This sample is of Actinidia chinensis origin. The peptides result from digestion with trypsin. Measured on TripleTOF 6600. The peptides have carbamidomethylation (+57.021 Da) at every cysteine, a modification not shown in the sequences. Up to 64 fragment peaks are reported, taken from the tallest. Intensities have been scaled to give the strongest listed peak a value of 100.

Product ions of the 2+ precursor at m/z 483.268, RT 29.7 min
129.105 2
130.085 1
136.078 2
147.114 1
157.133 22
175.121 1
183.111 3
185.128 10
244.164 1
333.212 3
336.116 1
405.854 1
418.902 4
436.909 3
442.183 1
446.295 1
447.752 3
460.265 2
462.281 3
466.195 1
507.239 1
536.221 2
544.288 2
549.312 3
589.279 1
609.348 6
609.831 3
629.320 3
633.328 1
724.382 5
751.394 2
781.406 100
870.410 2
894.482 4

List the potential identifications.
- ALGDYLSVK (0.99)

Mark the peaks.
y7 781.406 | a2 157.133 | b2 185.128 | y6 724.382 | y8 894.482 | y8++ 447.752 | y3 333.212 | imm. Y 136.078 | y1-NH3 130.085 | y1 147.114 | internal GDY 336.116 | y4 446.295 | b6 633.328